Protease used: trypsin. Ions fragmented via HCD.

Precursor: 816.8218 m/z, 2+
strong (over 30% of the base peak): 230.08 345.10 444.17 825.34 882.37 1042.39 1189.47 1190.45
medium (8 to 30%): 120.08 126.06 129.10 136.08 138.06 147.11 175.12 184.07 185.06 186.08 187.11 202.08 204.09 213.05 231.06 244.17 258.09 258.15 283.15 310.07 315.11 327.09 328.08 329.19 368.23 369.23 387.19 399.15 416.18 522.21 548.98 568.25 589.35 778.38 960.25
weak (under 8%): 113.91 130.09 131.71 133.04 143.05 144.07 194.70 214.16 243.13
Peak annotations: 147.11 y1 +K | 825.34 y6 | 882.37 y7 +G | 1042.39 y8 +C[Carbamidomethyl] | 1189.47 y9 +F | 230.08 b2 +ND | 345.10 b3 +D | 444.17 b4 +V | 129.10 y1-H2O | 130.09 y1-NH3 | 258.15 y2-H2O | 387.19 y3-H2O | 213.05 b2-NH3 | 327.09 b3-H2O | 328.08 b3-NH3 | 202.08 a2 | 416.18 a4 | 231.06 int DD | 258.09 int PC[Carbamidomethyl] | 315.11 int C[Carbamidomethyl]GP | 522.21 int DVFC[Carbamidomethyl] | 120.08 immonium F | 133.04 immonium C(cam) | 136.08 immonium Y
Top hit: NDDVFC[Carbamidomethyl]GPC[Carbamidomethyl]YEEK
Confidence in the match: 0.99
Monoisotopic mass: 1631.6232 Da
Precursor error: +3.6 ppm
Matched intensity: 64%
Neutral mass: 1631.629 Da
Residues whose order the peaks leave open: N1-D2, P8-E12